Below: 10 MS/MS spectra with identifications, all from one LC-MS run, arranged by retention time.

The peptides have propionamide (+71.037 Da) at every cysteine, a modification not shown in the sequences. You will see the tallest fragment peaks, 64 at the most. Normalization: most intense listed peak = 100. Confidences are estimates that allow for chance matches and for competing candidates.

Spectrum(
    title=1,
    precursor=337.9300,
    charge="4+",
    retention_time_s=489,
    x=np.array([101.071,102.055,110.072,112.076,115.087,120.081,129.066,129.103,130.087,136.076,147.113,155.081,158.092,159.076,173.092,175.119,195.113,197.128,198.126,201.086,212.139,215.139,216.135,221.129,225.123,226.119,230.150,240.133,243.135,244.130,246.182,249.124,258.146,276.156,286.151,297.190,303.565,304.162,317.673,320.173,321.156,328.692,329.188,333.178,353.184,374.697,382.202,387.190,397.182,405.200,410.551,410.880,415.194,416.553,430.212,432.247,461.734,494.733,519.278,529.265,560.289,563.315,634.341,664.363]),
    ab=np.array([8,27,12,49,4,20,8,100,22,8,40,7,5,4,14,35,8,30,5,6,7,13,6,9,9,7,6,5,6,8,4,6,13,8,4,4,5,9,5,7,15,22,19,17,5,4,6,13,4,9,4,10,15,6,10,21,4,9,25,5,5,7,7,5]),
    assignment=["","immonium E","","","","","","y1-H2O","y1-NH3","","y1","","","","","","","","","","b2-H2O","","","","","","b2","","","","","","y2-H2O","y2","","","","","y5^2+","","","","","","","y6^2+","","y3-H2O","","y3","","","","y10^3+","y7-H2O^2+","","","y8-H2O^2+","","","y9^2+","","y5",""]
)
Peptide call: TKLEENTKEEK
Reliability: high, 99%
Calculated mass: 1347.6882 Da; Backbone bonds with an ion: 7 of 10; Species: Bos taurus; Stretches of unproven order: L3-E5, T7-K8

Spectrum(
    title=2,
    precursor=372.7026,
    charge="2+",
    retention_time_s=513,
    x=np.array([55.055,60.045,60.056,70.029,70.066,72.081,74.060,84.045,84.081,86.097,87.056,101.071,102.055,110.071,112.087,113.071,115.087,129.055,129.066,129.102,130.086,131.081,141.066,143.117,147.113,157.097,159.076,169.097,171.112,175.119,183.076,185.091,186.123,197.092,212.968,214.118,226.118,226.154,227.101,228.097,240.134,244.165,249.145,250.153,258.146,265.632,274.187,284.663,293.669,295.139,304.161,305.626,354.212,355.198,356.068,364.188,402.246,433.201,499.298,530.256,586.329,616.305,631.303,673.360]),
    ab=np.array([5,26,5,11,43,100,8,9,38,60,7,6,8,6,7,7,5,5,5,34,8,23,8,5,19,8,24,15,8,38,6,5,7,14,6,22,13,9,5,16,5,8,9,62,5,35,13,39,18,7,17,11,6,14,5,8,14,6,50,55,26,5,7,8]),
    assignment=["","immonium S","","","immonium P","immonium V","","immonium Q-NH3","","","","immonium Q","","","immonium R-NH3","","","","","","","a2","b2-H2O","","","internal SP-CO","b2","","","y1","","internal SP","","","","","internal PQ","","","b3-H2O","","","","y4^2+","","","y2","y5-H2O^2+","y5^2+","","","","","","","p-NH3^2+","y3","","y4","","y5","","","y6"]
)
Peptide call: ASSPQVR
Reliability: high, 99%
Calculated mass: 743.3926 Da; Backbone bonds with an ion: 6 of 6; Species: Bos taurus; Stretches of unproven order: none

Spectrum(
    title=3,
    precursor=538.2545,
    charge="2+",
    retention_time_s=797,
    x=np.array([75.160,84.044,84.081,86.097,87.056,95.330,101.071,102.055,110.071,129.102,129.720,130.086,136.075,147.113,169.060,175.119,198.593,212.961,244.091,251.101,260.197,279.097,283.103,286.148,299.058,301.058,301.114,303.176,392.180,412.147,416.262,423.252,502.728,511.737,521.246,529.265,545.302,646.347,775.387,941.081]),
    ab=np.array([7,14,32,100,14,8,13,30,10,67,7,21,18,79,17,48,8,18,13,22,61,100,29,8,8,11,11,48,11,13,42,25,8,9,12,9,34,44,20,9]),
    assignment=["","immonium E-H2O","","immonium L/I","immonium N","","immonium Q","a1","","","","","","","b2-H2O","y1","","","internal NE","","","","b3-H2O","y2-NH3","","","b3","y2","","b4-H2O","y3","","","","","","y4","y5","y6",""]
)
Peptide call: EGNETEIQR
Reliability: high, 99%
Calculated mass: 1074.4942 Da; Backbone bonds with an ion: 6 of 8; Species: Bos taurus; Stretches of unproven order: E1-N3

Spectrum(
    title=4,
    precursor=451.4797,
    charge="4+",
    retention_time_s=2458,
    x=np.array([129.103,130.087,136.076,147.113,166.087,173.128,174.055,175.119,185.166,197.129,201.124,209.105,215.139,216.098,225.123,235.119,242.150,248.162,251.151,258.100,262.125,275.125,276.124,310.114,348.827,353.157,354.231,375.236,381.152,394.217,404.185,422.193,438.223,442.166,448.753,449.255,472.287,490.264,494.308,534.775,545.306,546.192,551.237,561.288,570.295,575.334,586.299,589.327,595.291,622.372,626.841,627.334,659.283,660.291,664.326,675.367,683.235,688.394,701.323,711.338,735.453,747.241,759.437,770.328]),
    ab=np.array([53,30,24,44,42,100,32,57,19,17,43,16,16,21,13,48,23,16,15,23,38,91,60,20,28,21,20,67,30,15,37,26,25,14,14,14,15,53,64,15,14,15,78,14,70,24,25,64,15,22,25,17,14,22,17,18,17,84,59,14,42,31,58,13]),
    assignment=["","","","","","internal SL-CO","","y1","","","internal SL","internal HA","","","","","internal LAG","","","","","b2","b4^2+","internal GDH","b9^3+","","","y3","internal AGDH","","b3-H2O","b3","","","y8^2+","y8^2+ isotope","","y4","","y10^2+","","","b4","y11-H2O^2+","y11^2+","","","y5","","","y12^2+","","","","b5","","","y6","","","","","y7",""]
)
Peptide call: HHFELAGDHAVVDSLR
Reliability: high, 99%
Calculated mass: 1801.8860 Da; Backbone bonds with an ion: 12 of 15; Species: Bos taurus; Stretches of unproven order: G7-D8, S14-L15

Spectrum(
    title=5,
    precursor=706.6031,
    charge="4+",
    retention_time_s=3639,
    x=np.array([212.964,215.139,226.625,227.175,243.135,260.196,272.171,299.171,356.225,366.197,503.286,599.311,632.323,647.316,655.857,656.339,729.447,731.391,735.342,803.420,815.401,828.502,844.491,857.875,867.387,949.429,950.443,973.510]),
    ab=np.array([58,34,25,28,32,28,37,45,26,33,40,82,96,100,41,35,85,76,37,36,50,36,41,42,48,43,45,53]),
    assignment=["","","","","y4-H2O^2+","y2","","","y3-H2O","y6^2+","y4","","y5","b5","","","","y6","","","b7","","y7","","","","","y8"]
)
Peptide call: RLM[Oxidation]ETPANEM[Oxidation]TPTKFAEIVEENLK
Reliability: fairly high, 90%
Calculated mass: 2822.3830 Da; Backbone bonds with an ion: 8 of 23; Species: Bos taurus; Stretches of unproven order: R1-T5, P6-A7, N8-A16, E21-N22, L23-K24

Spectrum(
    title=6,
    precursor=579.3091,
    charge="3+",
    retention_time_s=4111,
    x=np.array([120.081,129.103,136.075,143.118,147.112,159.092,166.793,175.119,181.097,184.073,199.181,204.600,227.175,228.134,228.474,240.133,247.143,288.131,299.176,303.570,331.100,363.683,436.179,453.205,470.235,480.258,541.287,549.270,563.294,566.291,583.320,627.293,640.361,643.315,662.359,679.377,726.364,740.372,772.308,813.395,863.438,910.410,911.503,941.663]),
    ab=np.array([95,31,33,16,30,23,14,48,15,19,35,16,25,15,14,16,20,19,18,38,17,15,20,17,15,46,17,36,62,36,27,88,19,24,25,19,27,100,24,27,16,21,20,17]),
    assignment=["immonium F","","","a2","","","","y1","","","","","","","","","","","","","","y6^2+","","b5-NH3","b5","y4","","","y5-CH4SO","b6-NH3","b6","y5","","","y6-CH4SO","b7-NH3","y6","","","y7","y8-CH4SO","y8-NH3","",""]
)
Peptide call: LGNNALLLNSVM[Oxidation]SAFR
Reliability: fairly high, 90%
Calculated mass: 1734.9087 Da; Backbone bonds with an ion: 7 of 15; Species: Bos taurus; Stretches of unproven order: L1-A5, L7-N9, S13-F15

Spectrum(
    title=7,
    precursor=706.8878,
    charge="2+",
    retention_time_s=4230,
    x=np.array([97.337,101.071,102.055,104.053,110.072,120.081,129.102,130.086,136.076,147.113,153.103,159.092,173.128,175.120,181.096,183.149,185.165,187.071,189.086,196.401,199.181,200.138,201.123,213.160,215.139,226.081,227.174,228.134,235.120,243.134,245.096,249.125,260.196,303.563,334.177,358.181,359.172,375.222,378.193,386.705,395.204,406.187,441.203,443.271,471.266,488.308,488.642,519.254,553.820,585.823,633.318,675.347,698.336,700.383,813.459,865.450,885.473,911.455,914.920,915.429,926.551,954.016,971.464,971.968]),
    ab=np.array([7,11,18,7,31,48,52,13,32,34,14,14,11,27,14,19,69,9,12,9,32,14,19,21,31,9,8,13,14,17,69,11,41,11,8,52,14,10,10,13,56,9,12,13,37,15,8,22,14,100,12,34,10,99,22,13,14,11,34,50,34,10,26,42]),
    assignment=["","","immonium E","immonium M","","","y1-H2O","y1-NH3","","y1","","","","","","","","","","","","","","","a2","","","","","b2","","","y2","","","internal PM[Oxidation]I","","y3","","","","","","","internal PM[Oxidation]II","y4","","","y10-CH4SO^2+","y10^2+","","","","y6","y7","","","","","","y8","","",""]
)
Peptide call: LEPM[Oxidation]IIPDLDLK
Reliability: high, 99%
Calculated mass: 1411.7633 Da; Backbone bonds with an ion: 8 of 11; Species: Bos taurus; Stretches of unproven order: L1-E2, P3-M4, P7-D8

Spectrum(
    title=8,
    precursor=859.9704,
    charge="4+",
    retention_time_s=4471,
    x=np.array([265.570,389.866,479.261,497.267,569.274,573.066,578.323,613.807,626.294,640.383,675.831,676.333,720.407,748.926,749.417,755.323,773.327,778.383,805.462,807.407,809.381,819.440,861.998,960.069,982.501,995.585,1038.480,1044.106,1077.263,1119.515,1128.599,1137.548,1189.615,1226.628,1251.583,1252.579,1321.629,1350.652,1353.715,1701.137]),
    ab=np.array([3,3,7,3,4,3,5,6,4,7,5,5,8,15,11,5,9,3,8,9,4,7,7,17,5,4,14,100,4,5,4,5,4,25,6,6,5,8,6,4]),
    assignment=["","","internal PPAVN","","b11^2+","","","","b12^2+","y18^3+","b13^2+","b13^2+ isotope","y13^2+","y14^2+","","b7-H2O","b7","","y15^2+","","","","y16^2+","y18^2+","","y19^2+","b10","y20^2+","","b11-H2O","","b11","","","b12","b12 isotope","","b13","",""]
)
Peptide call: DSDKPETPPAVNVPAPVLLGPISGPSLNRPFVR
Reliability: fairly high, 90%
Calculated mass: 3435.8514 Da; Backbone bonds with an ion: 11 of 32; Species: Bos taurus; Stretches of unproven order: D1-T7, P8-A10, P16-V17, P21-R33

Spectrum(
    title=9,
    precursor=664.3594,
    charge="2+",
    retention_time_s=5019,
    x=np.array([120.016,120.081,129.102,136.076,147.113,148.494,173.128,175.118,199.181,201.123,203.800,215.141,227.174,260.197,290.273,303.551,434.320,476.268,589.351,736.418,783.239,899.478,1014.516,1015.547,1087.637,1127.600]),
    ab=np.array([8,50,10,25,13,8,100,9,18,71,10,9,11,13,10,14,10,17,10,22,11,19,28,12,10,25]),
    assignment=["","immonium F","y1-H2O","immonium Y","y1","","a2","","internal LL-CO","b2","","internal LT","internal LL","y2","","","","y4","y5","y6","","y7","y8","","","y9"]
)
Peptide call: SLLDYFLTDLK
Reliability: high, 99%
Calculated mass: 1326.7071 Da; Backbone bonds with an ion: 8 of 10; Species: Bos taurus; Stretches of unproven order: S1-L2, T8-D9

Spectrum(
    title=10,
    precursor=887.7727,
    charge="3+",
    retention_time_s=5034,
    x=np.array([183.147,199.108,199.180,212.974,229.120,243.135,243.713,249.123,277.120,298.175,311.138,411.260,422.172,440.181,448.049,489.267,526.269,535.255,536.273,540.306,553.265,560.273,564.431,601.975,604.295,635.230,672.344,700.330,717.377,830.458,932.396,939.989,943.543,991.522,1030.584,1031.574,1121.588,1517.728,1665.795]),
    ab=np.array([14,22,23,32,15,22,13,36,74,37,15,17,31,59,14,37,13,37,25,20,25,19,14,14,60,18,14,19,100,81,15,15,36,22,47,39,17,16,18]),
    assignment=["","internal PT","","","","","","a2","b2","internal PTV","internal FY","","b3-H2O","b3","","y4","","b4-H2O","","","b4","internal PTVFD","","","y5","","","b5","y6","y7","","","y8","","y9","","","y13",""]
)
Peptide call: EFYLFPTVFDENESLLLDDNIK
Reliability: high, 99%
Calculated mass: 2660.2898 Da; Backbone bonds with an ion: 11 of 21; Species: Bos taurus; Stretches of unproven order: E1-F2, P6-F9, D10-E13, D19-K22

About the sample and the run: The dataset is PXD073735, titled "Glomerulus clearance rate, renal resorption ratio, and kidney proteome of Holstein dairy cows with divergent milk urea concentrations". The sample under study is from Bos taurus. Conditions of this sample: strain: German Holstein; material: kidney cortex and medulla; medium: total mixed ration, 15% crude protein. The protease used was trypsin. Spectrometer: Q Exactive HF.